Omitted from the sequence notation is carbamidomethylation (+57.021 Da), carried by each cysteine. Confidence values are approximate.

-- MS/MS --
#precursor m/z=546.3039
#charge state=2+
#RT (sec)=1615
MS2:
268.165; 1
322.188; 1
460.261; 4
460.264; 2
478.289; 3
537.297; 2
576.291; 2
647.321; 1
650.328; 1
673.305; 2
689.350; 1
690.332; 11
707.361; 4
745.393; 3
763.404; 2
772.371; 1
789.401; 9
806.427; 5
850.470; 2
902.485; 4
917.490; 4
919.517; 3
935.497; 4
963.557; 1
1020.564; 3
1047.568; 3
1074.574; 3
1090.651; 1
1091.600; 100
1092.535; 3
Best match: ATLVNDFRR
Conf.: confident
Alternatives: none found
Theoretical neutral mass: 1090.5883 Da; Error: +4.5 ppm; Bond coverage: 6 of 8; Stretches of unproven order: N5-D6, F7-R8
Matched peaks:
m/z 268.17: b(3)-H2O
m/z 460.26: y(7)++
m/z 478.29: y(3)
m/z 537.30: precursor-H2O++
m/z 576.29: y(4)-NH3
m/z 689.35: y(5)-H2O
m/z 690.33: y(5)-NH3
m/z 707.36: y(5)
m/z 789.40: y(6)-NH3
m/z 806.43: y(6)
m/z 902.49: y(7)-NH3
m/z 917.49: b(8)
m/z 919.52: y(7)
m/z 1020.56: y(8)
m/z 1091.60: precursor

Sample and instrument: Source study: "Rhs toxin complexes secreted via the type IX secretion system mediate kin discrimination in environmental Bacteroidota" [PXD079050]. Derived from Chryseobacterium nematophagum. Recorded for this sample: material: culture supernatant (secreted proteins); genotype: wild type; time: overnight culture; extract: TCA precipitation. Digest: trypsin. MS used: timsTOF HT.